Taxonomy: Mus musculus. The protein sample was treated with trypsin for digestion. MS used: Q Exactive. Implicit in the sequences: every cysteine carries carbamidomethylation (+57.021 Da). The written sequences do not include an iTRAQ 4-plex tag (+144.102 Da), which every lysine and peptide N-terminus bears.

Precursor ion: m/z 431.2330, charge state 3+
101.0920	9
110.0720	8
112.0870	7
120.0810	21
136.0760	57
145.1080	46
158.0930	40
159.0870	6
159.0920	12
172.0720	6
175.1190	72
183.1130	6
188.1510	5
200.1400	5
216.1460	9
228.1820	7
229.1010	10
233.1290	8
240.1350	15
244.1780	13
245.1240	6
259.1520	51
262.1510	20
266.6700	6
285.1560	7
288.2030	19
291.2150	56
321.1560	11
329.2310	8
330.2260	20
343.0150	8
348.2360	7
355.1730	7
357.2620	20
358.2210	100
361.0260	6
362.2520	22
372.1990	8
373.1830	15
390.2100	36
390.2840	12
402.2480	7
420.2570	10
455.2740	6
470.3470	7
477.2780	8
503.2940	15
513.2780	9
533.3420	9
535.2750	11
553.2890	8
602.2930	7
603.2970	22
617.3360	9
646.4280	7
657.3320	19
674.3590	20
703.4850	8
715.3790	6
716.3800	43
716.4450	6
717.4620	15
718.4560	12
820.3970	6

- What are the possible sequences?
  NVPYGNIQSR (prob. 0.99)

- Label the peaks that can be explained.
  R-17 immonium at 112.09; Y immonium at 136.08; cleaved tag at 145.11; y1-17 at 158.09; internal-GN at 172.07; y1 at 175.12; y2-17 at 245.12; b1 at 259.15; y2 at 262.15; internal-GNI at 285.16; a2 at 330.23; b2 at 358.22; y3-18 at 372.20; y3-17 at 373.18; y3 at 390.21; b3 at 455.27; y4 at 503.29; y5 at 617.34; y6-17 at 657.33; y6 at 674.36; y7-17 at 820.40

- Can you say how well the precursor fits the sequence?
  Taking 431.2340 as the calculated m/z, the error equals -2.4 ppm.

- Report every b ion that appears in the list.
  b1, b2 and b3.

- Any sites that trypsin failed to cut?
  No site was missed.